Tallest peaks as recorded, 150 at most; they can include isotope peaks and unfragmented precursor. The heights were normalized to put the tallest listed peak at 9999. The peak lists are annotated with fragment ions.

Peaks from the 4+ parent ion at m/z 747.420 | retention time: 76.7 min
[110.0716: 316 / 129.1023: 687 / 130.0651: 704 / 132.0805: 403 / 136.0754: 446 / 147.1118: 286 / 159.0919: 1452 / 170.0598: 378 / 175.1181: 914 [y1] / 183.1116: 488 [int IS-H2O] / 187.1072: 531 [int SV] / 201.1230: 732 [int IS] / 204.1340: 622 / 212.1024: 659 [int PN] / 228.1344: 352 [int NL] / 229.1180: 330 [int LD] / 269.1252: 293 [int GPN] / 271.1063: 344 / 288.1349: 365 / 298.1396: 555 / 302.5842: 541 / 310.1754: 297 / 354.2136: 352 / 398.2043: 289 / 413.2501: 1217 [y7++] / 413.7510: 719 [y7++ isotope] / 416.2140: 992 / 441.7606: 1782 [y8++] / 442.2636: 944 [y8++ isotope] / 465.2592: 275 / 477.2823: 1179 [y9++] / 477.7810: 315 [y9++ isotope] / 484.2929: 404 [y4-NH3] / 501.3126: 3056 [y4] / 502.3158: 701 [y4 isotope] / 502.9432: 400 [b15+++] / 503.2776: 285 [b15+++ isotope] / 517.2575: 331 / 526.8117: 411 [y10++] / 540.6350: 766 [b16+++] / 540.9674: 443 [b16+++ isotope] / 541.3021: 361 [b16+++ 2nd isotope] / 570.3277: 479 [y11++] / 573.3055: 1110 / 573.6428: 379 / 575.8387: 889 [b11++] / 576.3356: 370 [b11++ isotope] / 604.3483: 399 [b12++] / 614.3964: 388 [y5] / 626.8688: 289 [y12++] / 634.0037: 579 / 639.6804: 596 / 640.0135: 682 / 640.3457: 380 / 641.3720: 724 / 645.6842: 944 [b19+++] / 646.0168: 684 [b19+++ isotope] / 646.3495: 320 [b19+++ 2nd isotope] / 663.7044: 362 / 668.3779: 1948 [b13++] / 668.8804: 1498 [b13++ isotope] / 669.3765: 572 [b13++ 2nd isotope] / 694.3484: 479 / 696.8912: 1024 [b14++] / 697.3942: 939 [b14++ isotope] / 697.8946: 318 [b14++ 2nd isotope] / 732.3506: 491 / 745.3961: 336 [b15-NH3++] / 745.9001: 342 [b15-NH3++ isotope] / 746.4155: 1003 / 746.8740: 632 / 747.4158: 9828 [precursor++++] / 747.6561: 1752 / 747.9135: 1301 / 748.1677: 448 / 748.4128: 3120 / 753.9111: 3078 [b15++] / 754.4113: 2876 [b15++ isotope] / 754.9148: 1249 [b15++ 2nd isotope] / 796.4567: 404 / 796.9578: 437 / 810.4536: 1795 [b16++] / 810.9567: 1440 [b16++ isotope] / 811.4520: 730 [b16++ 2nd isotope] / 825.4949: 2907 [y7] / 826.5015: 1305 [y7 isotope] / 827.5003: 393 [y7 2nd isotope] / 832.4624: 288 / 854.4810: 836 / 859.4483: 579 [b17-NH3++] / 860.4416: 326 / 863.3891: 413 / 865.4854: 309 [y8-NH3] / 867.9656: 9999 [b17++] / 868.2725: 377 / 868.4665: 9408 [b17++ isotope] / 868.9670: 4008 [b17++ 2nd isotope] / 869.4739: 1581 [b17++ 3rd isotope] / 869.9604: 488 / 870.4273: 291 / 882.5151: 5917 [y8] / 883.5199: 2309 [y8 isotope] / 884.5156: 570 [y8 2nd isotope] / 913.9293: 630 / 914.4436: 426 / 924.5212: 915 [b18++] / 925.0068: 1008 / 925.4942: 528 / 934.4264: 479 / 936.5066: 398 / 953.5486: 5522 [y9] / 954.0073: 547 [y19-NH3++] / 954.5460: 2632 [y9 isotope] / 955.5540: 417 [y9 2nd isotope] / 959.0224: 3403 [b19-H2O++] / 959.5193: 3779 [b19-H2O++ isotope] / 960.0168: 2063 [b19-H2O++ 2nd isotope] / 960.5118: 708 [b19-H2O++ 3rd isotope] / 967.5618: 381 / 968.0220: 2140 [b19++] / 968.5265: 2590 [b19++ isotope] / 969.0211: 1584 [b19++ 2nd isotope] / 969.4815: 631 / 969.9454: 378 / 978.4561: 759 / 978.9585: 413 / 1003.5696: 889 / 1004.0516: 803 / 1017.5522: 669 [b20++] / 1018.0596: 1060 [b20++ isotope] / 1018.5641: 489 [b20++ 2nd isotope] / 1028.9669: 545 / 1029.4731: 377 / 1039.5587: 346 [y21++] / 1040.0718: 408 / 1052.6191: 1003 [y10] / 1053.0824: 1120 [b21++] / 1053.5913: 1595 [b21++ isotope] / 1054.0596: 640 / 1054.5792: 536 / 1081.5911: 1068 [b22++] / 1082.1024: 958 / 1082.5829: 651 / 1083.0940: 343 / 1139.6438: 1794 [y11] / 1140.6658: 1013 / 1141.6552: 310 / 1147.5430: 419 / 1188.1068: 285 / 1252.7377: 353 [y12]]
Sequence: RVVISRPTGPSGQGNLDISVAGPNIPTKR
Assignment confidence: 0.99
Elemental formula: C128H220N42O40 | Theoretical neutral mass: 2985.6472 Da | Bonds covered: 16 of 28 | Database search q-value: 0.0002 | Order not shown by the fragments: R1-T8, G9-S11, P23-N24, P26-K28

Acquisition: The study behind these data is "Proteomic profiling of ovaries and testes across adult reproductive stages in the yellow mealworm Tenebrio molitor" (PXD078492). The sample was taken from Tenebrio molitor. Gonad proteins digested to peptides; EASY-nLC 1200 with C18 trap and 15 cm analytical column, 120-min gradient, Q Exactive HF, data-dependent acquisition. Sample details: material: ovary; time: 1 days post-eclosion. Enzyme used for proteolysis: trypsin. Note that the data were acquired on Q Exactive HF with HCD fragmentation.